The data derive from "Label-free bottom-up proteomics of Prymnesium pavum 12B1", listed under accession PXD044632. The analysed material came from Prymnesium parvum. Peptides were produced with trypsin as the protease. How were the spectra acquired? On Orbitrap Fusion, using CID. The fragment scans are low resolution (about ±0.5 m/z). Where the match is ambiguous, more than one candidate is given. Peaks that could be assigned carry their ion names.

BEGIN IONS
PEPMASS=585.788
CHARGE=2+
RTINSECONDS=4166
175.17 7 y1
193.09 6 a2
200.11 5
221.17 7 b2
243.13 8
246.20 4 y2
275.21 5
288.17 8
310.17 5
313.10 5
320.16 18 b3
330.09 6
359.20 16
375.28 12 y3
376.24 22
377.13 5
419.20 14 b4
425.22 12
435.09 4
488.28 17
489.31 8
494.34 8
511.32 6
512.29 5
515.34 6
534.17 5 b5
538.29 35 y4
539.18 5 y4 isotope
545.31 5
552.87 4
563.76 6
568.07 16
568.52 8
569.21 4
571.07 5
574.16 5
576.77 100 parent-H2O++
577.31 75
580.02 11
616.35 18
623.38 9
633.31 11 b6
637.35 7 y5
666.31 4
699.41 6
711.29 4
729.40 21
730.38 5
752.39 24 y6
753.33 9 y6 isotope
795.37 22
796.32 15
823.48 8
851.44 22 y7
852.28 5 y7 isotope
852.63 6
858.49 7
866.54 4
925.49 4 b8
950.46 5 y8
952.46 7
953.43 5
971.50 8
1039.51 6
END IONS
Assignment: GYVVDVYEAR
Conf.: 0.99
Runners-up: nothing close
Modified residues: none | Elemental formula: C53H79N13O17 | Intensity explained: 40% | Source protein: FAD-binding domain-containing protein (AB1Y20_005812, A0AB34J0T8) | Protein's organism: Prymnesium parvum